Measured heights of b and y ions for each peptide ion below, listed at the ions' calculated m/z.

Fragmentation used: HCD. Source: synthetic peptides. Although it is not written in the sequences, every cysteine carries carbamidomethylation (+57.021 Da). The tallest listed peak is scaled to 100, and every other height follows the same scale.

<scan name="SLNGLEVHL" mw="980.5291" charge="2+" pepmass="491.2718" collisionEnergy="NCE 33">
<mass_to_charge>132.102 201.123 269.161 305.682 315.166 368.229 372.188 391.214 485.272 497.272 610.356 667.377 781.420 894.504</mass_to_charge>
<intensity>1.1 36.8 100.0 0.6 2.5 25.4 2.2 0.7 2.1 23.9 8.3 31.2 64.9 0.9</intensity>
<label>"y1" "b2" "y2" "y5++" "b3" "y3" "b4" "y7++" "b5" "y4" "y5" "y6" "y7" "y8"</label>
</scan>

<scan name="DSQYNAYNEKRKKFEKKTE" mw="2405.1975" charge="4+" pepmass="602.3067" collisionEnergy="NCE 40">
<mass_to_charge>148.060 203.066 249.108 331.125 377.203 494.188 505.298 522.298 576.653 597.354 600.332 634.341 638.346 661.401 692.701 725.922 781.409 782.944 864.476 899.994 957.016</mass_to_charge>
<intensity>100.0 30.3 46.5 10.1 29.9 6.3 16.3 7.6 10.8 7.8 18.3 14.9 15.2 19.6 13.9 8.9 8.5 29.2 29.4 26.9 11.7</intensity>
<label>"y1" "b2" "y2" "b3" "y3" "b4" "y4" "y12+++" "y13+++" "y9++" "y14+++" "y5" "y15+++" "y10++" "y16+++" "y11++" "y6" "y12++" "y13++" "y14++" "y15++"</label>
</scan>

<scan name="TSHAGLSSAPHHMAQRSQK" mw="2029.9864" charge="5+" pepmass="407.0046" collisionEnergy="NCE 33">
<mass_to_charge>147.113 326.146 329.171 362.203 374.858 406.698 407.209 424.724 430.888 454.204 488.909 493.253 561.783 567.289 610.309 645.828 646.363 689.344 693.323 717.400 732.860 817.913 848.441 985.500</mass_to_charge>
<intensity>10.7 10.9 11.0 4.4 26.7 6.8 100.0 13.1 8.5 28.7 6.5 67.2 50.4 13.3 49.5 13.2 16.6 13.8 4.9 24.4 25.0 4.7 41.7 33.3</intensity>
<label>"y1" "b3" "y8+++" "y3" "y9+++" "b9++" "y10+++" "y7++" "y11+++" "b5" "y13+++" "y8++" "y9++" "b6" "y10++" "y11++" "y5" "y12++" "b14++" "y6" "y13++" "y15++" "y7" "y8"</label>
</scan>

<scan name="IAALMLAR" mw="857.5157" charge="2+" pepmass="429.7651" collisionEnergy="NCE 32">
<mass_to_charge>175.119 185.128 245.644 246.156 256.166 302.186 359.240 369.250 490.281 500.290 603.365 674.402 745.439</mass_to_charge>
<intensity>16.3 51.7 0.6 4.8 21.2 1.1 13.1 1.3 42.2 2.0 31.2 100.0 72.6</intensity>
<label>"y1" "b2" "y4++" "y2" "b3" "y5++" "y3" "b4" "y4" "b5" "y5" "y6" "y7"</label>
</scan>

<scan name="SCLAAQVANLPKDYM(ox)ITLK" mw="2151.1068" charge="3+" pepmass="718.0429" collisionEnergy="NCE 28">
<mass_to_charge>147.113 248.070 260.197 361.154 361.245 432.191 503.228 562.805 619.347 676.368 711.887 761.421 825.450 860.969 896.487 953.029 1028.519 1124.602</mass_to_charge>
<intensity>11.9 76.4 3.5 28.1 4.9 15.1 4.8 8.1 7.4 10.6 19.1 20.7 29.1 62.0 100.0 76.8 9.2 16.7</intensity>
<label>"y1" "b2" "y2" "b3" "y3" "b4" "b5" "y9++" "y10++" "y11++" "y12++" "y13++" "y14++" "y15++" "y16++" "y17++" "b10" "y9"</label>
</scan>

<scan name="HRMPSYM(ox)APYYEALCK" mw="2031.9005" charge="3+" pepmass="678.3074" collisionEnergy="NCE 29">
<mass_to_charge>147.113 307.143 386.682 420.228 425.208 460.199 491.265 495.718 522.247 544.244 557.766 609.293 620.307 625.776 707.308 771.829 772.356 783.371 807.347 919.391 946.434 990.428 1043.487 1114.524</mass_to_charge>
<intensity>13.8 20.3 24.9 3.8 3.1 100.0 12.4 61.2 56.0 4.6 4.4 3.8 13.9 5.8 8.2 4.7 26.2 26.0 15.6 11.1 19.0 27.8 71.7 17.7</intensity>
<label>"y1" "y2" "b6++" "y3" "b3" "b7++" "y4" "b8++" "y8++" "b9++" "y9++" "b5" "y5" "b10++" "b11++" "b12++" "b6" "y6" "b13++" "b7" "y7" "b8" "y8" "y9"</label>
</scan>

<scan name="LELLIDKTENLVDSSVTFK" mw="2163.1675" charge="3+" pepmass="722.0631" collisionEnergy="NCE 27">
<mass_to_charge>147.113 243.134 294.181 356.218 395.229 441.732 469.302 494.297 528.303 555.295 581.329 582.386 585.324 641.866 668.361 691.401 697.413 734.388 783.388 791.902 848.444 882.457 885.480 904.986 926.556 936.004 961.528 995.541 1009.538 1026.049 1055.598 1109.584 1169.641 1238.626 1282.725 1339.674 1467.769 1582.796</mass_to_charge>
<intensity>4.7 100.0 6.8 51.7 10.2 2.3 20.2 3.8 2.7 0.9 5.5 5.6 14.2 9.8 23.2 0.8 1.8 10.8 95.0 32.3 73.0 57.5 1.1 51.5 1.8 0.8 82.7 7.8 0.9 14.3 6.4 7.2 16.7 4.6 7.0 6.8 1.4 1.5</intensity>
<label>"y1" "b2" "y2" "b3" "y3" "y8++" "b4" "y4" "b9++" "y10++" "y5" "b5" "b10++" "b11++" "y6" "b12++" "b6" "y13++" "y7" "y14++" "y15++" "y8" "b16++" "y16++" "b8" "b17++" "y17++" "y9" "b18++" "y18++" "b9" "y10" "b10" "y11" "b11" "y12" "y13" "y14"</label>
</scan>

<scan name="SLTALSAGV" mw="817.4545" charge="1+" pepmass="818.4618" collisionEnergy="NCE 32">
<mass_to_charge>118.086 175.108 201.123 246.145 302.171 333.177 373.208 446.261 486.292 517.298 573.324 618.346 644.361 701.383</mass_to_charge>
<intensity>3.0 16.8 43.4 15.5 52.8 17.1 100.0 13.9 31.0 3.3 14.9 1.9 5.6 5.4</intensity>
<label>"y1" "y2" "b2" "y3" "b3" "y4" "b4" "y5" "b5" "y6" "b6" "y7" "b7" "b8"</label>
</scan>